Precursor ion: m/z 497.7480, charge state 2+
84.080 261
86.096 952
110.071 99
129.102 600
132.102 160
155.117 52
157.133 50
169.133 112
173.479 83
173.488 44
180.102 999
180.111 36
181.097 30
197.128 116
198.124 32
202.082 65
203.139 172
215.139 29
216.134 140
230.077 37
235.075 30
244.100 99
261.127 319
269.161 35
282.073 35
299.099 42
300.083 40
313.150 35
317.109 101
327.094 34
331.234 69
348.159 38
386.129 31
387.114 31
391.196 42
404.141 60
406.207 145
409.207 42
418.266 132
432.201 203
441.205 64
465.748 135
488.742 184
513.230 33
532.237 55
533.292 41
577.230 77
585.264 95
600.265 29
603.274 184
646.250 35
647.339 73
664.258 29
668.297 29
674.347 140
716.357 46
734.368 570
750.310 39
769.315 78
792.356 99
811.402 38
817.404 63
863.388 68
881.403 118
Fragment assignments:
m/z 84.080: imm K-NH3
m/z 86.096: imm L/I
m/z 132.102: y1
m/z 197.128: b2-CH4SO
m/z 198.124: int(SK-H2O)
m/z 202.082: int(SN)
m/z 203.139: y2
m/z 216.134: int(SK)
m/z 230.077: int(ND)
m/z 235.075: int(M[+15.9949]S)
m/z 261.127: b2
m/z 299.099: int(SND-H2O)
m/z 317.109: int(SND)
m/z 331.234: y3
m/z 348.159: b3
m/z 404.141: int(SNDS)
m/z 409.207: y8-CH4SO++
m/z 418.266: y4
m/z 432.201: b8++
m/z 441.205: y8++
m/z 465.748: precursor-CH4SO++
m/z 488.742: precursor-H2O++
m/z 513.230: b5-CH4SO
m/z 533.292: y5
m/z 577.230: b5
m/z 600.265: b6-CH4SO
m/z 646.250: b6-H2O
m/z 647.339: y6
m/z 664.258: b6
m/z 716.357: y7-H2O
m/z 734.368: y7
m/z 792.356: b7
m/z 817.404: y8-CH4SO
m/z 863.388: b8
m/z 881.403: y8
Match: LM[+15.9949]SNDSKAL (firm, 99%)
Modifications: oxidation on M2
Cleavages seen: 8 of 8
Precursor neutral mass: 993.481 Da
Order not shown by the fragments: none

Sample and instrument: This one is from Homo sapiens. Sample conditions: run type: fraction series; strain: SK-N-MC expressing HLA-A*02:01; material: cells; health: Ewing sarcoma; treatment: interferon gamma; dose: 100 IU/mL; time: 24 h; extract: HLA class I peptides (bb7.2 immunoprecipitation); fraction: 2. The spectra come from peptides that were not subjected to protease digestion. How were the spectra acquired? On Orbitrap Fusion, using HCD.